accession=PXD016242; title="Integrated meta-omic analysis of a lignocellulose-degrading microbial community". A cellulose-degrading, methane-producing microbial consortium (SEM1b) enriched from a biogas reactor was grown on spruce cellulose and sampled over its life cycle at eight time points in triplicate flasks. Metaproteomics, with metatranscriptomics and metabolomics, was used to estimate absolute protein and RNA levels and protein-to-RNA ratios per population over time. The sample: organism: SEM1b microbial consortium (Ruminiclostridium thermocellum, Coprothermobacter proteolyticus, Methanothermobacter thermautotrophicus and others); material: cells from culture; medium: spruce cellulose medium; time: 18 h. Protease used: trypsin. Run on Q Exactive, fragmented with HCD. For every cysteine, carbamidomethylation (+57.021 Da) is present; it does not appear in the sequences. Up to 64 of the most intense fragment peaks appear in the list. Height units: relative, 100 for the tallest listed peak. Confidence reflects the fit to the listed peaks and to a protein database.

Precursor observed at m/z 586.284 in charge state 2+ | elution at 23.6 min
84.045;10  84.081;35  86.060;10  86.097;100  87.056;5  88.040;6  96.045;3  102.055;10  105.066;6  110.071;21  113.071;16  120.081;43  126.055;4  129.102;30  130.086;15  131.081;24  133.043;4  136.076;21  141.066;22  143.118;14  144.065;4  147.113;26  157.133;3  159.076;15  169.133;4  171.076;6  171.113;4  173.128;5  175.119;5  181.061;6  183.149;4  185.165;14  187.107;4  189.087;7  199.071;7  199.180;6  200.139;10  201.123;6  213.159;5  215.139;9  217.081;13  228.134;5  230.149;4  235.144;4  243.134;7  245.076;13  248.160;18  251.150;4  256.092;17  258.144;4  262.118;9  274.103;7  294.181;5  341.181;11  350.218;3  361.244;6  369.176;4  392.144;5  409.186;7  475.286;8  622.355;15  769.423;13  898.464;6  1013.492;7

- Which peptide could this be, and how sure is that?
  1. GTDEFFNITK, 99%

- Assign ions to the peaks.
  86.097 Imm-L/I | 120.081 Imm-F | 84.081 Imm-K-NH3 | 129.102 y1-H2O+ | 147.113 y1+ | 131.081 a2+ | 141.066 b2-H2O+ | 248.160 y2+ | 256.092 b3-H2O+ | 159.076 b2+ | 130.086 y1-NH3+ | 622.355 y5+ | 245.076 int DE | 217.081 int TD | 769.423 y6+ | 200.139 int NI-CO | 102.055 Imm-E | 84.045 Imm-E-H2O | 215.139 int IT | 262.118 int FN | 475.286 y4+ | 409.186 int FFN | 199.071 int TD-H2O | 274.103 b3+ | 189.087 int TD-CO | 1013.492 y8+ | 88.040 Imm-D | 898.464 y7+ | 361.244 y3+ | 392.144 int DEF | 228.134 int NI | 87.056 Imm-N | 230.149 y2-H2O+

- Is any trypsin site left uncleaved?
  Count: 0.

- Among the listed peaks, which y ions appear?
  y1, y2, y3, y4, y5, y6, y7 and y8.

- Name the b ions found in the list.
  b2 and b3.